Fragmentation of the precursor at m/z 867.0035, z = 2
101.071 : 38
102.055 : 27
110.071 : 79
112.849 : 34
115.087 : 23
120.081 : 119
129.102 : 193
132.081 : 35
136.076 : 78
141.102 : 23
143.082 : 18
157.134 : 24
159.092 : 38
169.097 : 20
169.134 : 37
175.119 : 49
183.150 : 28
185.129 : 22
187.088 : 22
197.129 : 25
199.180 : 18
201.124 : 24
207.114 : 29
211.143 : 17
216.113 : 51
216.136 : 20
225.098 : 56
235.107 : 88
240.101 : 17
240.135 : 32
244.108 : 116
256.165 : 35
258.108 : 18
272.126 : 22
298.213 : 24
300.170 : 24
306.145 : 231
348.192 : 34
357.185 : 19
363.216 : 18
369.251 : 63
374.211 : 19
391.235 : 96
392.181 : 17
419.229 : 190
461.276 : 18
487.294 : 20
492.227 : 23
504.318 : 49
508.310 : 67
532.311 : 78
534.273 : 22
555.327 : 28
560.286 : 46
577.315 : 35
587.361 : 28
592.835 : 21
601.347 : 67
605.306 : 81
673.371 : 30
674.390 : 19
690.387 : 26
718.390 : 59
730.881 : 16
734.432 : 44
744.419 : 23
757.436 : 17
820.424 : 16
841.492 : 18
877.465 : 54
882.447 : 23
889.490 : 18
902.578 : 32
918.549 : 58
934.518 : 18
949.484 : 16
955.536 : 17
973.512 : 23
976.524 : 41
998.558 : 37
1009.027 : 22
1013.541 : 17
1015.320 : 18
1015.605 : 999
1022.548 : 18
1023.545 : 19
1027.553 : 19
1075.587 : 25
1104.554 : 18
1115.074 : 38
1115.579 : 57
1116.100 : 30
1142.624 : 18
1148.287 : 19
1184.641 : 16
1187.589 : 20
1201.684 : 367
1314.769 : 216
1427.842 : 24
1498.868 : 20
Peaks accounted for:
internal AA-CO 115.087
imm F 120.081
imm Y 136.076
internal PA-CO 141.102
internal AA 143.082
internal AI-CO 157.134
imm W 159.092
internal PA 169.097
y(1) 175.119
internal AI 185.129
a(2) 207.114
b(2) 235.107
internal AAI 256.165
internal AIL 298.213
internal LW 300.170
b(3) 306.145
internal AAIL 369.251
a(4) 391.235
b(4) 419.229
a(5) 504.318
y(9)^2+ 508.310
b(5) 532.311
y(5) 587.361
y(10)-NH3^2+ 592.835
y(10)^2+ 601.347
b(6) 718.390
y(6) 734.432
y(8) 918.549
y(9) 1015.605
y(10)-NH3 1184.641
y(10) 1201.684
y(11) 1314.769
y(12) 1427.842
y(13) 1498.868
Suggested sequence: YAAILWPALFGINKR (prob. 99%)
Modified residues: none
Chemical formula: C85H129N21O18
Intensity explained: 62%
Protein's organism: Akkermansia muciniphila
Precursor neutral mass: 1731.992 Da
Residues the ladder does not order: Y1-A2, A8-L9, G11-K14

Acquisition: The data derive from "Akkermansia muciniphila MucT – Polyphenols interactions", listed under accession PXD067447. Organism(s): Akkermansia muciniphila ATCC BAA-835. Conditions of this sample: strain: MucT (ATCC BAA-835); material: cells; medium: basal medium; treatment: vehicle control; time: 12 h. Digestion of the proteins employed trypsin. Mass spectrometer Orbitrap Exploris 480, fragmentation HCD.